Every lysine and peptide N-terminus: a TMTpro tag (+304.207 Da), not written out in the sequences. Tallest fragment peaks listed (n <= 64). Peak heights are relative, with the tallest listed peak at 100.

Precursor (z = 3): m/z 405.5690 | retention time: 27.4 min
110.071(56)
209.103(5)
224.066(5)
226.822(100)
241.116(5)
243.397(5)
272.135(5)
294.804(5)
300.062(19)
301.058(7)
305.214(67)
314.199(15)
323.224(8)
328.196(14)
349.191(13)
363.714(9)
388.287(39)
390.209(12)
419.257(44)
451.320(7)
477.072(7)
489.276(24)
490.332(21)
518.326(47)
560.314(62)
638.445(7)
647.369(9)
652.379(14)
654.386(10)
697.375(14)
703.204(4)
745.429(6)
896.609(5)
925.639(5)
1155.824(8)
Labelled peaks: [(390.21, "y3"), (489.28, "y4"), (560.31, "y5"), (697.38, "y6"), (349.19, "y6^2"), (419.26, "b1"), (518.33, "b2"), (328.20, "b3^2"), (363.71, "b4^2"), (272.14, "y2-NH3"), (490.33, "a2"), (209.10, "internal HA"), (110.07, "H immonium"), (305.21, "whole tag")]
Best match: NVHAVTNR
P(correct): 0.99
Not ruled out: none found
Modifications: only the fixed ones; Formula: C45[13C]7H88N16[15N]2O15; Monoisotopic mass: 1213.6852 Da; Share of listed intensity explained: 57%; Protein match: DNA-directed RNA polymerase subunit beta' (rpoC, Q6MJ10); Position in protein: 948-955; Protein's organism: Bdellovibrio bacteriovorus; Neutral mass: 1213.685 Da; Termini: one end was not made by the enzyme; Stretches of unproven order: T6-R8

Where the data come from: The digest was prepared with trypsin. Spectra from Orbitrap Fusion Lumos.